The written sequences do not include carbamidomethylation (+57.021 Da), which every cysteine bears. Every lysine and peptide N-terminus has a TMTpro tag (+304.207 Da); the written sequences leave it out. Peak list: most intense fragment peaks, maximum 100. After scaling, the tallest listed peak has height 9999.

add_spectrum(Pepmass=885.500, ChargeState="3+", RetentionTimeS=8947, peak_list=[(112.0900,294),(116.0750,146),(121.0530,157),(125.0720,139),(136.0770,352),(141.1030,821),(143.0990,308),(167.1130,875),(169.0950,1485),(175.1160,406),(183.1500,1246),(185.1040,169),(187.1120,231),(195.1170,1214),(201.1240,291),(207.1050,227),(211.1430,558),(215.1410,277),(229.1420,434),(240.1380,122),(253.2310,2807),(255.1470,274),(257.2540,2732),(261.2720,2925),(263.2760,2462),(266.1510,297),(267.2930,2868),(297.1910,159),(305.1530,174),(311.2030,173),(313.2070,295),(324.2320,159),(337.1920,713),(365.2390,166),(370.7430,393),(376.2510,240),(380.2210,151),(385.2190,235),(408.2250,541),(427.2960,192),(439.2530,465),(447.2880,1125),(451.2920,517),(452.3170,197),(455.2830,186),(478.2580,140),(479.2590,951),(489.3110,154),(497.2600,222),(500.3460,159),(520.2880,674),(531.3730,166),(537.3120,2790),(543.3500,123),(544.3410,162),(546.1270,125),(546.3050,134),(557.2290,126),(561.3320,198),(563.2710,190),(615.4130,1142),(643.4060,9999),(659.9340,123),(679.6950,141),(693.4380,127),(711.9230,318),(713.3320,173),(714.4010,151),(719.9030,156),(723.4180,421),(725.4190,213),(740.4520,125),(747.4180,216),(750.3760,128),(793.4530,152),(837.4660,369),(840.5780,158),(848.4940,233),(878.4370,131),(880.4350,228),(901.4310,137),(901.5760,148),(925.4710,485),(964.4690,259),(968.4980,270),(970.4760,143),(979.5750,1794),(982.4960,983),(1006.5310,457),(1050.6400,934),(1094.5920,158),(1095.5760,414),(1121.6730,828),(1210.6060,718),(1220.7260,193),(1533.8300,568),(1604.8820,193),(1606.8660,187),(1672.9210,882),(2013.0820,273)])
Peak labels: y1 = 175.1160, y5 = 537.3120, y7 = 723.4180, y9 = 925.4710, y10 = 982.4960, y11 = 1095.5760, y12 = 1210.6060, y15 = 1533.8300, y16 = 1604.8820, y21++ = 1006.5310, b1 = 376.2510, b2 = 447.2880, b3 = 544.3410, b4 = 643.4060, b5 = 740.4520, b8 = 979.5750, b9 = 1050.6400, b10 = 1121.6730, y2-NH3 = 255.1470, y5-NH3 = 520.2880, y10-H2O = 964.4690, a4 = 615.4130, PPA internal = 266.1510, PPAAA internal = 408.2250, PLLD internal = 439.2530, LLDL internal = 455.2830, PPAAAA internal = 479.2590
Proposed peptide: AAPVPPAAAAPLLDLGSDSVPPAPR
Estimated confidence: 99%
Chemical formula: C114[13C]7H197N29[15N]2O35
Monoisotopic mass: 2653.4764 Da
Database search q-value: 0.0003
Protein match: Reticulon (Rtn4, A0A9J7J7W4)
Position in protein: 69-93
Species: Cricetulus griseus
Precursor neutral mass: 2653.478 Da
Termini: one end was not made by the enzyme

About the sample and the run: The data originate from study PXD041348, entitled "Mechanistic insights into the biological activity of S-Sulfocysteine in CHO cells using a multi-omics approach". In terms of species, the sample is from Cricetulus griseus. Recorded for this sample: run type: fraction series; strain: CHO-K1 GS; material: cells; extract: tryptic peptides, high pH reversed-phase fraction; fraction: fraction 3. Proteolysis: trypsin. The mass spectrometer was timsTOF Pro.